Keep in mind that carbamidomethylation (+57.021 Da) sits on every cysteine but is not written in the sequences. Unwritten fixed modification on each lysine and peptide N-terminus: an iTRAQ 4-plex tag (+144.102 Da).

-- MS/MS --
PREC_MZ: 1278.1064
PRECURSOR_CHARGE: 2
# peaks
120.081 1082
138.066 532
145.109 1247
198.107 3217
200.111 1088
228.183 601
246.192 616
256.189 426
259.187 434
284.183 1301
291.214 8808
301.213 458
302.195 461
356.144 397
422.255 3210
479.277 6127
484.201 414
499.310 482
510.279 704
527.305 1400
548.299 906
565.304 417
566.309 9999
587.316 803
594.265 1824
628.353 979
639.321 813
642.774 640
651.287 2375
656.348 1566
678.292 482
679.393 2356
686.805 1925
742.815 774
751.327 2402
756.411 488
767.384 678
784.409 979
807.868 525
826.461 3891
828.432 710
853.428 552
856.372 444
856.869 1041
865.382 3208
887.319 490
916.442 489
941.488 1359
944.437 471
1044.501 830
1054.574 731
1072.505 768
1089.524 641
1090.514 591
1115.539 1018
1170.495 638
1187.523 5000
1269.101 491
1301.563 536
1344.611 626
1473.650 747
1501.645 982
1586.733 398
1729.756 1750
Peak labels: 120.081: imm. F, 145.109: intact tag, 291.214: y1, 301.213: b1, 356.144: int. PEE, 422.255: y2, 479.277: y3, 484.201: int. PEEQ, 499.310: a3, 510.279: b3-NH3, 527.305: b3, 548.299: y4-H2O, 566.309: y4, 628.353: a4, 639.321: b4-NH3, 642.774: b9-NH3 2+, 651.287: b9 2+, 656.348: b4, 678.292: b10-NH3 2+, 679.393: y5, 686.805: b10 2+, 742.815: b11-NH3 2+, 751.327: b11 2+, 756.411: a5, 767.384: b5-NH3, 784.409: b5, 807.868: b12 2+, 826.461: y6, 856.372: b13-H2O 2+, 856.869: b13-NH3 2+, 865.382: b13 2+, 916.442: a6, 941.488: y7, 944.437: b6, 1044.501: a7, 1054.574: y8, 1072.505: b7, 1170.495: b8-NH3, 1187.523: b8, 1269.101: p-H2O 2+, 1301.563: b9, 1473.650: a11, 1501.645: b11, 1729.756: b13
Best match: RPEEQCQDNAELDFISGMK, 99%
Molecular formula: C101[13C]6H171N29[15N]2O37S2; Explained intensity: 82%; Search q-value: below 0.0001; Protein match: A-kinase anchor protein 4 (Akap4, Q60662); Protein positions: 671-689; Taxon: Mus musculus

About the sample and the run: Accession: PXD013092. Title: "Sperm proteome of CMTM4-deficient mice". The sample was prepared from Mus musculus. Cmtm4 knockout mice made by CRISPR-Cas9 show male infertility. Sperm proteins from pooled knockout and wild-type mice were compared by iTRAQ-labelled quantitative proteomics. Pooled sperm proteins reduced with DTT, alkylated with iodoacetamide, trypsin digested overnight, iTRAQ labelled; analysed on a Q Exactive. Recorded for this sample: material: sperm; itraq mix: Cmtm4 knockout and wild type. Proteins were digested with trypsin. Tandem mass spectra were obtained on Q Exactive.